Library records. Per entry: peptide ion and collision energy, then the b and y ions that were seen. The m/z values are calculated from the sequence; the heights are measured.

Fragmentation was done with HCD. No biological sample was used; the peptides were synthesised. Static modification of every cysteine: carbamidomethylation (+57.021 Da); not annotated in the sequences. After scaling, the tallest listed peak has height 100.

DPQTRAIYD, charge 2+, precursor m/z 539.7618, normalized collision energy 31
134.045 29 y1
213.087 16 b2
297.108 80 y2
299.651 6 b5^2
335.169 19 b6^2
341.146 4 b3
391.711 7 b7^2
433.722 3 y7^2
442.193 3 b4
473.243 18 b8^2
481.229 14 y4
482.248 30 y8^2
598.294 6 b5
637.330 15 y5
669.331 51 b6
738.378 65 y6
782.416 100 b7
866.437 57 y7
945.479 7 b8

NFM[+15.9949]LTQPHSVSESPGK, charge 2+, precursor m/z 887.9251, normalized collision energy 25
204.134 4 y2
262.119 13 b2
301.187 43 y3
388.219 17 y4
409.154 31 b3
517.262 3 y5
522.238 13 b4
604.294 19 y6
623.286 13 b5
703.362 7 y7
751.344 11 b6
757.369 29 y14^2
790.394 14 y8
830.904 14 y15^2
927.453 8 y9
985.456 8 b8
1024.506 100 y10
1072.488 4 b9
1152.564 16 y11
1171.556 9 b10
1253.612 36 y12
1366.696 24 y13
1387.631 13 b12
1474.663 29 b13
1571.716 3 b14

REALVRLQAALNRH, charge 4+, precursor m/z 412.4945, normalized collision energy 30
156.077 22 y1
213.614 3 y3^2
242.485 1 b6^3
270.156 14 y4^2
286.151 5 b2
305.675 5 y5^2
312.178 8 y2
322.866 3 b8^3
341.193 2 y6^2
357.188 25 b3
363.224 14 b6^2
419.767 19 b7^2
426.221 85 y3
470.272 14 b4
483.796 91 b8^2
497.967 16 b13^3
519.314 100 b9^2
539.305 68 y4
539.815 4 y9^2
554.833 81 b10^2
569.341 4 b5
589.349 10 y10^2
610.342 17 y5
611.375 10 b11^2
645.891 3 y11^2
668.396 5 b12^2
681.379 6 y6
746.447 1 b13^2
809.438 1 y7